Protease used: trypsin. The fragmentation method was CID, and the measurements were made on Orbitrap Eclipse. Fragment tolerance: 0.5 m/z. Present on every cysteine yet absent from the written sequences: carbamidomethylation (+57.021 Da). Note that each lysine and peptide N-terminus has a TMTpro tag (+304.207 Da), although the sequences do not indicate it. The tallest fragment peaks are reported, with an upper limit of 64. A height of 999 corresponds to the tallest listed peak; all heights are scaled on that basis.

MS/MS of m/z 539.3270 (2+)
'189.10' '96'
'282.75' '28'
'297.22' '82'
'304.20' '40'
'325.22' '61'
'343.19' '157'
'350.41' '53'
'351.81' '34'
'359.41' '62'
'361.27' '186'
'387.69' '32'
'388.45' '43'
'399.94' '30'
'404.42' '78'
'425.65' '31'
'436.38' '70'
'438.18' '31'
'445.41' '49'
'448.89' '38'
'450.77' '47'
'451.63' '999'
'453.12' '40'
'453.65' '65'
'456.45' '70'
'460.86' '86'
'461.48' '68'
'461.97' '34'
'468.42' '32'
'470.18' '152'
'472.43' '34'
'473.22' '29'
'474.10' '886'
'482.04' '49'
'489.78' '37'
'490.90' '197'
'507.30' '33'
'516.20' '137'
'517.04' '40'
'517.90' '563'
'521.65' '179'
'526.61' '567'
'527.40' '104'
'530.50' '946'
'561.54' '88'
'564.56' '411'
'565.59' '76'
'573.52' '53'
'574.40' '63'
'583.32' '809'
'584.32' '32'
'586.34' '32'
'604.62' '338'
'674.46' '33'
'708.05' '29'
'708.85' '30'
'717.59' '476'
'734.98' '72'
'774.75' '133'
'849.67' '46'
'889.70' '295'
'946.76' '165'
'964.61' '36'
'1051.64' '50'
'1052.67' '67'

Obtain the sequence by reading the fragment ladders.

The neutral mass calculated from the precursor m/z 539.3270 and charge 2+ is 1076.639 Da.

y ladder (C-terminus first), start = water + proton (19.018):
y2 189.10: +170.08 = a gap that fits A + V, or G + L/I (order open)
y3 304.20: +115.10 = D
y4 361.27: +57.07 = G
y5 474.10: +112.83 = L/I
y6 561.54: +87.44 = S
y7 674.46: +112.92 = L/I
Taking the last y ion from MH+ leaves 403.19 = V with the terminal +304.21

From the N-terminus, the b series, with one proton (1.007) as its origin:
b1 404.42: +403.41 = V with the terminal +304.21
b3 604.62: +200.20 = a gap that fits A + E, or L/I + S, or T + V (order open)
b4 717.59: +112.97 = L/I
b5 774.75: +57.16 = G
b6 889.70: +114.95 = D
b7 946.76: +57.06 = G
Subtracting water and the last b ion from MH+: 112.88 = L/I

The assignment is VLSIGDGI, and calculation gives its mass as 1076.640 Da. Caveat: nothing in these steps tells L from I.

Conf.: 99%
Peak annotations: 189.10 y2 | 304.20 y3 | 361.27 y4 | 474.10 y5 | 561.54 y6 | 674.46 y7 | 404.42 b1 | 604.62 b3 | 717.59 b4 | 774.75 b5 | 889.70 b6 | 946.76 b7 | 343.19 y4-H2O | 456.45 y5-H2O | 530.50 precursor-H2O^2